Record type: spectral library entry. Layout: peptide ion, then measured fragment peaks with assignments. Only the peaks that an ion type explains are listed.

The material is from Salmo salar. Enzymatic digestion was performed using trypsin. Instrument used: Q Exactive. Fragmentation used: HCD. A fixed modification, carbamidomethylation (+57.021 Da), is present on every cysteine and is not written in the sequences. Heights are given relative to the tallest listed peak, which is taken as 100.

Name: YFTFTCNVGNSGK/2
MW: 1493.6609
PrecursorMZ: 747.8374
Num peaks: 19
120.08 90 imm F
129.10 46 y1-H2O
130.09 37 y1-NH3
133.04 18 imm C(cam)
136.08 100 imm Y
147.11 36 y1
221.13 27 internal FT-CO
249.12 17 internal FT
283.14 91 a2
291.17 11 y3
311.14 33 b2
394.18 21 b3-H2O
412.19 10 b3
462.23 36 y5
561.30 14 y6
835.36 12 y8
936.42 32 y9
1083.48 12 y10
1184.52 12 y11
Chance of being right: 99%